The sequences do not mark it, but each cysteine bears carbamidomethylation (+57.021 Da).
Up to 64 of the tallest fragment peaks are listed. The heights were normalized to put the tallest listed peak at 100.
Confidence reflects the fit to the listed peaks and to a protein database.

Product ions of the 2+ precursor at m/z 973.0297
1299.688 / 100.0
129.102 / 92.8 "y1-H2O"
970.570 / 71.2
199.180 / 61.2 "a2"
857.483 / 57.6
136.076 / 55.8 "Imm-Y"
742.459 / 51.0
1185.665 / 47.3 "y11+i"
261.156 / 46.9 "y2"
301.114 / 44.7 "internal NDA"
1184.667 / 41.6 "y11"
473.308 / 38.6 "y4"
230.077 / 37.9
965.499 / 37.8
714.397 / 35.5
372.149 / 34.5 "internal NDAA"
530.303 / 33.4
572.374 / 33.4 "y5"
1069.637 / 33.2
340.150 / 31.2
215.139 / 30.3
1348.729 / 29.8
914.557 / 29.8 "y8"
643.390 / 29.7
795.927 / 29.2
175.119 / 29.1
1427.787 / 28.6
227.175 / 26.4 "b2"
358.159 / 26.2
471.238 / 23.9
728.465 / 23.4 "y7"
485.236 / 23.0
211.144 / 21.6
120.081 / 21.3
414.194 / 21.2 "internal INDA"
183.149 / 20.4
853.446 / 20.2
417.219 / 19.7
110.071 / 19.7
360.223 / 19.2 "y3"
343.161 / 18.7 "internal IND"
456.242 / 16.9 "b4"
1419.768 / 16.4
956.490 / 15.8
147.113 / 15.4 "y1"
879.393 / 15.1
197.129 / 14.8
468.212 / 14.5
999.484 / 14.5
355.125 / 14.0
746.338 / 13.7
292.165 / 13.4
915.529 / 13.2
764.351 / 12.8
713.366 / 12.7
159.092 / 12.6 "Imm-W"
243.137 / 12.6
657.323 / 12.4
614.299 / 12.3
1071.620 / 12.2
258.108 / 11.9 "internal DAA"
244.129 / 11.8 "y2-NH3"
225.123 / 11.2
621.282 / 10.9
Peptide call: LINDAAYNGVWGVVLVNK 99%
Mods: none | Elemental formula: C90H141N23O25 | Monoisotopic mass: 1944.0469 Da | Error: -1.1 ppm | Matched intensity: 39% | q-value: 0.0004 | Taxon: Saccharomyces cerevisiae

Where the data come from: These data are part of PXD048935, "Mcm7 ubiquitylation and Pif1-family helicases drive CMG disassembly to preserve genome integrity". Biological source: Saccharomyces cerevisiae. Sample conditions: strain: W303 background; material: cell extract immunoprecipitate; time: mid S-phase; extract: IgG immunoprecipitation, gel lane cut into 40 slices. The protease here was trypsin. Run on Orbitrap Exploris 480.